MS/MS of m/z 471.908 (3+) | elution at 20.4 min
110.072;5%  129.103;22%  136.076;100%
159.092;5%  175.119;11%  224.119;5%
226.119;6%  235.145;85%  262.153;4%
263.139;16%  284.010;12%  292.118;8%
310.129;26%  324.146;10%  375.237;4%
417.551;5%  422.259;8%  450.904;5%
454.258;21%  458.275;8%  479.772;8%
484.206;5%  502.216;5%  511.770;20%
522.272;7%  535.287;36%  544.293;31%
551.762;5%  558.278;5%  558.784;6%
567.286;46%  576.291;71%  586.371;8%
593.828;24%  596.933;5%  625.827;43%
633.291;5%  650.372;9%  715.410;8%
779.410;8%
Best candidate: YVEDKEKM(ox)LSR
ID confidence: 99%
Mods: oxidation on M8 | Calculated mass: 1412.6970 Da | Explained intensity: 76% | Organism: Homo sapiens | Precursor neutral mass: 1412.702 Da
Interpreted peaks: y1 175.12 | y2 262.15 | y3 375.24 | y4 522.27 | y5 650.37 | y6 779.41 | y7^2+ 454.26 | y8^2+ 511.77 | y9^2+ 576.29 | y10^2+ 625.83 | y10^3+ 417.55 | b2 263.14 | y4-CH4SO 458.28 | y5-CH4SO 586.37 | y6-CH4SO 715.41 | y7-CH4SO^2+ 422.26 | y8-CH4SO^2+ 479.77 | y9-CH4SO^2+ 544.29 | y9-H2O^2+ 567.29 | y10-CH4SO^2+ 593.83 | a2 235.15 | internal-EDKE 502.22 | immonium Y 136.08

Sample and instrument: Derived from Homo sapiens. Proteins were digested with trypsin. Ions fragmented via HCD.